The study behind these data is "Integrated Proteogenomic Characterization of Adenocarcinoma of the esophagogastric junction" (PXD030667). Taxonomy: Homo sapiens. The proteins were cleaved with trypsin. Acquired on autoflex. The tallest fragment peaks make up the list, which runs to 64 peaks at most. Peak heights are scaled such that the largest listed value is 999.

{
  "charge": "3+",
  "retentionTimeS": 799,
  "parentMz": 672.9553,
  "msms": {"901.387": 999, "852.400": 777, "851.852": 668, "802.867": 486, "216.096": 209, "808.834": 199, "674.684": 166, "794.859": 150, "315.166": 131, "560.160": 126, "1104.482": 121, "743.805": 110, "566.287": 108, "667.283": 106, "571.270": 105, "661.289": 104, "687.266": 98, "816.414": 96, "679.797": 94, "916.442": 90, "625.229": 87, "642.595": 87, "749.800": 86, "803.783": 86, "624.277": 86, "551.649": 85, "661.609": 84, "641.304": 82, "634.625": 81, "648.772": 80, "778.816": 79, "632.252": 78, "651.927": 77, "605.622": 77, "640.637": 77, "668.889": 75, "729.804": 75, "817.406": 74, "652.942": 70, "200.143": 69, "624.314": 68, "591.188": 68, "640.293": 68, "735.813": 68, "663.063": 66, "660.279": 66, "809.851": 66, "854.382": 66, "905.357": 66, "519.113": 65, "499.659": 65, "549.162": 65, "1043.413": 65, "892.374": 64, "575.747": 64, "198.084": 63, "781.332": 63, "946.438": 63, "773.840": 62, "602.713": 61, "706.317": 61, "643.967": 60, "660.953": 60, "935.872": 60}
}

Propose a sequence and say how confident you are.
- SQVSEEEGKEVES[+79.9663]DKEK, 99%

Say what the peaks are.
1043.41 is y8 | 743.81 is y12++ | 851.85 is y14++ | 901.39 is y15++ | 216.10 is b2 | 315.17 is b3 | 660.28 is b6 | 749.80 is b13++ | 935.87 is b16++ | 816.41 is y7-H3PO4 | 802.87 is y14-H3PO4++ | 852.40 is y15-H3PO4++ | 892.37 is y15-H2O++ | 916.44 is y16-H3PO4++ | 198.08 is b2-H2O | 640.29 is prec-H3PO4+++ | 667.28 is prec-NH3+++

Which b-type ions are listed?
b2, b3, b6, b13 and b16.

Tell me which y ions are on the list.
y8, y12, y14 and y15.